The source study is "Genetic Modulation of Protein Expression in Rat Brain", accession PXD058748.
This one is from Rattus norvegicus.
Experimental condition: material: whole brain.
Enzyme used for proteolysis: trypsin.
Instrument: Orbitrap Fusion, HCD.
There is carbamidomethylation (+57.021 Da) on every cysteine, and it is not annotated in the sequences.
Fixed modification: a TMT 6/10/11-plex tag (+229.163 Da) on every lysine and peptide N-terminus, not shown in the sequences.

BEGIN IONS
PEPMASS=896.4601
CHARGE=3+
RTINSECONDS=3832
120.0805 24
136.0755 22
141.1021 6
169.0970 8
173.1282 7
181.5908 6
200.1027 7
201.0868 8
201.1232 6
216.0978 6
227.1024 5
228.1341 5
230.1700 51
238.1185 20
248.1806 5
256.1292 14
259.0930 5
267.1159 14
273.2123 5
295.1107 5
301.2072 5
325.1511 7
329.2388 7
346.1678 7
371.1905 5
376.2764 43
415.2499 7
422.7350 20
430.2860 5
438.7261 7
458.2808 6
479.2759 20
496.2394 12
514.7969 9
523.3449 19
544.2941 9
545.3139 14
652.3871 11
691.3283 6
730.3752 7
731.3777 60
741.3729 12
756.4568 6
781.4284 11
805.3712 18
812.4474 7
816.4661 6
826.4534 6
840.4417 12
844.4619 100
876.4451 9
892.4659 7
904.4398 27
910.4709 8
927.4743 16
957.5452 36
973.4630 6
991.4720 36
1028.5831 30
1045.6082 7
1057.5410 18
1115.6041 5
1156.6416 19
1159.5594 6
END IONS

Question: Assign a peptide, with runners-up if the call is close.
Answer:
- ANEM[Oxidation]NVSPASLASLFEEEFK [99%]

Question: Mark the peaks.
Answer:
ion	m/z
cleaved tag	230.1700
y1	376.2764
b7	991.4720
b6	904.4398
F immonium	120.0805
int SPA-H2O	238.1185
y2	523.3449
y6	1057.5410
b5	805.3712
b7-CH4SO	927.4743
int SPA	256.1292
y13-NH3++	840.4417
b5-CH4SO	741.3729
y3	652.3871
y4	781.4284
b3	544.2941
a6	876.4451
y5	910.4709
b2	415.2499
y14++	892.4659
b7-H2O	973.4630
b9	1159.5594
b4	691.3283
a1	273.2123
b1	301.2072

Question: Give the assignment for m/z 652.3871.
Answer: The peak at m/z 652.3871 comes from y3, that is, the last 3 residues (EFK), charge 1+.

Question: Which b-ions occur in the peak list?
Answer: b1, b2, b3, b4, b5, b6, b7 and b9.